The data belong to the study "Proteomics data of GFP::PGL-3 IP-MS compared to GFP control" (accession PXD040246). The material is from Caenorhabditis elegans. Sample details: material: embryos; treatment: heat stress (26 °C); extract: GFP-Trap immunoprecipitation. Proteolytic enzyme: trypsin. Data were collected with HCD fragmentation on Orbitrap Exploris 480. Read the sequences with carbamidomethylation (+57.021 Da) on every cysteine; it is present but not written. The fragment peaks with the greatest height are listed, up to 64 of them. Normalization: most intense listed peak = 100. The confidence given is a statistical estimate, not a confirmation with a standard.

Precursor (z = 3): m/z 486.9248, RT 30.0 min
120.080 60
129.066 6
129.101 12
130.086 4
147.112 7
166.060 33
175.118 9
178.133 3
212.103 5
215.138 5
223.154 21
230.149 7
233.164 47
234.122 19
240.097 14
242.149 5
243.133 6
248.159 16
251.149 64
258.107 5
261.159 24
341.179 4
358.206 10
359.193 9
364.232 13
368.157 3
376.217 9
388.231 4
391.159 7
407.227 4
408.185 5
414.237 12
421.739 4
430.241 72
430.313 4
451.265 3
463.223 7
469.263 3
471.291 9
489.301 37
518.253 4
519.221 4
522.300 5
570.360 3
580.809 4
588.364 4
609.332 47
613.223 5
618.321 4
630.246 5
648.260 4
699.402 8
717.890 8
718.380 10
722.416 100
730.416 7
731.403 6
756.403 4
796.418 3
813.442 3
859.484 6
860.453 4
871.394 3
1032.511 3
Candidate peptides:
#1 FLEQQNQ(-nh3)VLQTK	0.40
#2 FLEQQN(-nh3)QVLQTK	0.30
The doubt is over which residue is modified.
Peak assignments under the best match:
147.11: y1
248.16: y2
376.22: y3
489.30: y4
588.36: y5
699.40: y6
813.44: y7
407.23: y7++
261.16: b2
871.39: b7
129.10: y1-H2O
130.09: y1-NH3
230.15: y2-H2O
358.21: y3-H2O
359.19: y3-NH3
471.29: y4-H2O
570.36: y5-H2O
796.42: y7-NH3
233.16: a2
120.08: imm. F